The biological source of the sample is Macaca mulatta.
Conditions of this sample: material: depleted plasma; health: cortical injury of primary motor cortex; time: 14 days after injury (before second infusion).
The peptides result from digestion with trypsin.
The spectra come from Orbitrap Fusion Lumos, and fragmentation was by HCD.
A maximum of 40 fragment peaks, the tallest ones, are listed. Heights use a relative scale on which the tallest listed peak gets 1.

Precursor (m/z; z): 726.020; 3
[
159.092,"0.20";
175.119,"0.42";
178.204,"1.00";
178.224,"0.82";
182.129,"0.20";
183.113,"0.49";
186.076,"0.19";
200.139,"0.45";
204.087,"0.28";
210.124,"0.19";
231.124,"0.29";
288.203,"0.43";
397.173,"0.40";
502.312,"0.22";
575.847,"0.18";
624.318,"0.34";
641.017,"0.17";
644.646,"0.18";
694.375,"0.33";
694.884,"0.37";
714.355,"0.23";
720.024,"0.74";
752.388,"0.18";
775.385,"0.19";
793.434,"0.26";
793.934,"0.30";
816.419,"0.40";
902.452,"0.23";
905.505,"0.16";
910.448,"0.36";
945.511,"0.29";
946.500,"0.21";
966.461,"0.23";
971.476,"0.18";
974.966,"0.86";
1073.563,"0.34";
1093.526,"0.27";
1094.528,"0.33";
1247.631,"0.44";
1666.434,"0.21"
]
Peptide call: QVEGMEDWKQDSQLQKAR (0.90)
Chemical formula: C91H146N28O32S; Monoisotopic mass: 2175.0379 Da; Explained intensity: 40%; Bond coverage: 8 of 17; Observed mass: 2175.038 Da; Stretches of unproven order: Q1-V2, G4-M5, E6-D7, W8-K9, D11-L14, Q15-A17
Fragment ions:
175.119	y1
502.312	y4
945.511	y8
1073.563	y9
694.375	y11++
816.419	y13++
910.448	y15++
974.966	y16++
966.461	y16-NH3++
210.124	b2-H2O
397.173	b4-NH3
200.139	a2
720.024	parent-H2O+++
159.092	imm. W